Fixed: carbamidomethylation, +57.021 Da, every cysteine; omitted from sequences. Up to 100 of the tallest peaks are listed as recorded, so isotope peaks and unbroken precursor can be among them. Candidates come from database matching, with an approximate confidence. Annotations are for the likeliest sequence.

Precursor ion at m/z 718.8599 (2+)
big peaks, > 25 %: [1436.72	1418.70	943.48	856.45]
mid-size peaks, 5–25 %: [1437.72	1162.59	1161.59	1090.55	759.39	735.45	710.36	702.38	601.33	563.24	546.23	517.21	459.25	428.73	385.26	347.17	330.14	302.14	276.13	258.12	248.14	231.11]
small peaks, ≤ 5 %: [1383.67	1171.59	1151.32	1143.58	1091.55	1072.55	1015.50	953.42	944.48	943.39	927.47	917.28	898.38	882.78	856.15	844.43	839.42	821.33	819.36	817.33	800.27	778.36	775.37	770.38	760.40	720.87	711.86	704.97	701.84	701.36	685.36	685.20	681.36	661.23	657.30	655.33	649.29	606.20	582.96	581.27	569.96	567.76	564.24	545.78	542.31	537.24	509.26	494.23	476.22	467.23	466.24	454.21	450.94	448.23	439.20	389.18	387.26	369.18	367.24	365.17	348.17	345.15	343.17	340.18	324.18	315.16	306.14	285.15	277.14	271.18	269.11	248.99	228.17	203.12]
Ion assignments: y3+ +PIR (385.26), y5+ +SE (601.33), y6+ +T (702.38), y7+ +G (759.39), y8+ +P (856.45), y8++ (428.73), y9+ +S (943.48), y10+ +F (1090.55), y10++ (545.78), y11+ +A (1161.59), b2+ +QF (276.13), b3+ +A (347.17), b4+ +F (494.23), b5+ +S (581.27), y2-NH3+ (271.18), y3-H2O+ (367.24), y6-NH3+ (685.36), y8-NH3+ (839.42), y10-H2O+ (1072.55), y11-H2O+ (1143.58), b2-H2O+ (258.12), b3-NH3+ (330.14), b4-H2O+ (476.22), b8-NH3+ (819.36), a2+ (248.14), p-NH3++ (710.36), p+ (1436.72), int AFS (306.14), int EPI (340.18), int FSPG (389.18), b3+ iso1 (348.17), y7+ iso1 (760.40), y9+ iso1 (944.48), y10+ iso1 (1091.55), p+ iso1 (1437.72)
Putative peptide: QFAFSPGTSEPIR [very strong]
Mods: none; Mass error: -3.0 ppm; Share of listed intensity explained: 54%; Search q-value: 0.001; Neutral mass: 1435.705 Da

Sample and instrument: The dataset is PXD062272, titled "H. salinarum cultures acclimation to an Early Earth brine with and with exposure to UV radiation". Sample from Halobacterium salinarum NRC-1. Experimental condition: strain: NRC-1; material: cell envelope extract; extract: cell envelope proteins, tryptic digest. The digest was prepared with trypsin. For these measurements the instrument was maXis.